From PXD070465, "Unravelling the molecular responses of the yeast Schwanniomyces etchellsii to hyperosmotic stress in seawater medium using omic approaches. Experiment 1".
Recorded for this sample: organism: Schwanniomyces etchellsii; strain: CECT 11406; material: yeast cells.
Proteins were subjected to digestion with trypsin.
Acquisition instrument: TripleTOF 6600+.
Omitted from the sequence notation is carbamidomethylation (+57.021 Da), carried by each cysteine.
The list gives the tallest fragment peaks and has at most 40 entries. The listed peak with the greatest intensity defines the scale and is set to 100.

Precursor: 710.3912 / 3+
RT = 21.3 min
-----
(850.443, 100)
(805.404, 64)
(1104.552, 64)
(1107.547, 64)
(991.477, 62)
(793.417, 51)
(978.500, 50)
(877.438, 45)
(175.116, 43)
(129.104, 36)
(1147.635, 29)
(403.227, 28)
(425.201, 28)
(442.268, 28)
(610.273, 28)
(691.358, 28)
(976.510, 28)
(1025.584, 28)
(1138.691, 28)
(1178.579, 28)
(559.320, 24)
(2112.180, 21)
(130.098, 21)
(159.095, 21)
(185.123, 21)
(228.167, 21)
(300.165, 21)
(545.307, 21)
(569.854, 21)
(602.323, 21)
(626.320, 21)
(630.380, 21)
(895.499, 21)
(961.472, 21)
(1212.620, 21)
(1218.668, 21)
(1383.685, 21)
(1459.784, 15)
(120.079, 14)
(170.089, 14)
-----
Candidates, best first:
1. VKANEKLEILWNTEGVSAK | fairly high
Modified residues: none
Intensity explained: 36%
Neutral mass: 2128.152 Da
Order not fixed by the main ion series: V1-K2, A3-K6, L7-I9, T13-K19
Explained peaks: 228.167 b2, 569.854 b10++, 691.358 y7, 805.404 y8, 850.443 y15-NH3++, 895.499 b8-NH3, 991.477 y9, 1025.584 b9, 1104.552 y10, 1138.691 b10, 1459.784 y13
Likely interfering peptide: GLFQVGYQSPPTK/2 at m/z 711.37, with 545.307 b5, 602.323 b6, 877.438 y8, 976.510 y9